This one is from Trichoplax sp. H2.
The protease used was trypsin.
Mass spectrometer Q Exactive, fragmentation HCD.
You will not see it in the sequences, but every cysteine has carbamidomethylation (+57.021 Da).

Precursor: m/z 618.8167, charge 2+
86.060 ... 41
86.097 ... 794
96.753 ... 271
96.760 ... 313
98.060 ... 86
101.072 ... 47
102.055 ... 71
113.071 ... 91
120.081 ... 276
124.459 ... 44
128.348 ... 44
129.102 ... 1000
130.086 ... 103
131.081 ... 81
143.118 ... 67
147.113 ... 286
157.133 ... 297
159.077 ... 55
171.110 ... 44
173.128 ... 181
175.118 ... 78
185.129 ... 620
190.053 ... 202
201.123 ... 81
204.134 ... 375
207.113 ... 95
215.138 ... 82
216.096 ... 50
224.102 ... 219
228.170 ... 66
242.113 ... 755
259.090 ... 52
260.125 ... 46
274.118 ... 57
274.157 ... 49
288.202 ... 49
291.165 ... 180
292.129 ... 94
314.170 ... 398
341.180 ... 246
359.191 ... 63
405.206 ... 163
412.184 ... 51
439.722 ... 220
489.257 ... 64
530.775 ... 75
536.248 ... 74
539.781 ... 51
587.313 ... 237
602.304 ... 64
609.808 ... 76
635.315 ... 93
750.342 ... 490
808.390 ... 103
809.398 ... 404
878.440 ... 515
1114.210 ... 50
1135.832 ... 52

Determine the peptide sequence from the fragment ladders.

For the precursor at m/z 618.8167 in charge state 2+, the neutral mass is 1235.619 Da.

y ions: C-terminus first, starting mass water plus a proton (19.018):
y1 147.113: +128.095 = K
y2 204.134: +57.021 = G
y3 291.165: +87.031 = S
y4 405.206: +114.041 = N
y5 536.248: +131.042 = M
y6 635.315: +99.067 = V
y7 750.342: +115.027 = D
y8 878.440: +128.098 = K
MH+ exceeds the last y ion by 358.19, corresponding to a gap of unknown composition

b-ion series, N-terminus onward, starting at 1.007 (a proton):
b2 159.077: +158.070 = a gap that fits A + S, or G + T (order open)
b3 260.125: +101.048 = T
b4 359.191: +99.066 = V
b6 602.304: +243.113 = a gap that fits D + K, or G + W (order open)

Reading, N- to C-terminus: (158.070 Da)TVKDVMNSGK (unresolved stretches are given as masses).

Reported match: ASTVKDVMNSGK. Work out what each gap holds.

158.070 Da is AS, whose residues add up to 158.069.
Calculated mass 1235.618 Da; observed 1235.619 Da.

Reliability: 0.99
Peak identities: 147.113 is y(1) | 204.134 is y(2) | 291.165 is y(3) | 405.206 is y(4) | 536.248 is y(5) | 635.315 is y(6) | 750.342 is y(7) | 878.440 is y(8) | 439.722 is y(8)++ | 489.257 is y(9)++ | 539.781 is y(10)++ | 159.077 is b(2) | 260.125 is b(3) | 359.191 is b(4) | 602.304 is b(6) | 129.102 is y(1)-H2O | 130.086 is y(1)-NH3 | 530.775 is y(10)-H2O++ | 242.113 is b(3)-H2O | 341.180 is b(4)-H2O | 131.081 is a(2) | 609.808 is prec-H2O++